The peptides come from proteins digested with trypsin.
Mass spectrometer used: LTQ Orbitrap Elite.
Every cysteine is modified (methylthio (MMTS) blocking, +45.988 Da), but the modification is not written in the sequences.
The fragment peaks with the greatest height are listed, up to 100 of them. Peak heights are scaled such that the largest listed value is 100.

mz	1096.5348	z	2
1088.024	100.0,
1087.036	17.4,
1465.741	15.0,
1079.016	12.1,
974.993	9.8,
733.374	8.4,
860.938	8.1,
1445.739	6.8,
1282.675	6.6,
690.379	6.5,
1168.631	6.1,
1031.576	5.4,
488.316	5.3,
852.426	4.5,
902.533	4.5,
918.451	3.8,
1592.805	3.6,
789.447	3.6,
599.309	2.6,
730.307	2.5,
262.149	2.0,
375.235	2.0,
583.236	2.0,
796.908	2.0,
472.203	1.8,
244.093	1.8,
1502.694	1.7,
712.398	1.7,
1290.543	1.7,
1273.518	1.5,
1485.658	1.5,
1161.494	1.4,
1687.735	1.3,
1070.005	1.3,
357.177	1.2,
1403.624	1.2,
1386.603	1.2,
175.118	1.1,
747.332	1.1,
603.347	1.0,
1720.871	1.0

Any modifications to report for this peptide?
No, none.

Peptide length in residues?
18 amino acid residues.

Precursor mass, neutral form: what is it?
With 1.00728 as the proton mass, (m/z − 1.00728) × 2 = 2191.055 Da.

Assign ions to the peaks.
[(175.118, "y1"), (262.149, "y2"), (375.235, "y3"), (488.316, "y4"), (603.347, "y5"), (690.379, "y6"), (789.447, "y7"), (902.533, "y8"), (1031.576, "y9"), (1168.631, "y10"), (1282.675, "y11"), (1445.739, "y12"), (1592.805, "y13"), (796.908, "y13++"), (1720.871, "y14"), (860.938, "y14++"), (918.451, "y15++"), (974.993, "y16++"), (244.093, "b2"), (357.177, "b3"), (472.203, "b4"), (747.332, "b6"), (1161.494, "b9"), (1290.543, "b10"), (1403.624, "b11"), (1502.694, "b12"), (852.426, "y14-NH3++"), (583.236, "b5-NH3"), (730.307, "b6-NH3"), (1273.518, "b10-NH3"), (1386.603, "b11-NH3"), (1485.658, "b12-NH3"), (1687.735, "b14-NH3"), (1088.024, "precursor-NH3++")]

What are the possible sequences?
QDLDQFYNHELVSDIISR
Certainty: confident

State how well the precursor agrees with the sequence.
We calculate m/z 1096.5346, so the error is +0.2 ppm.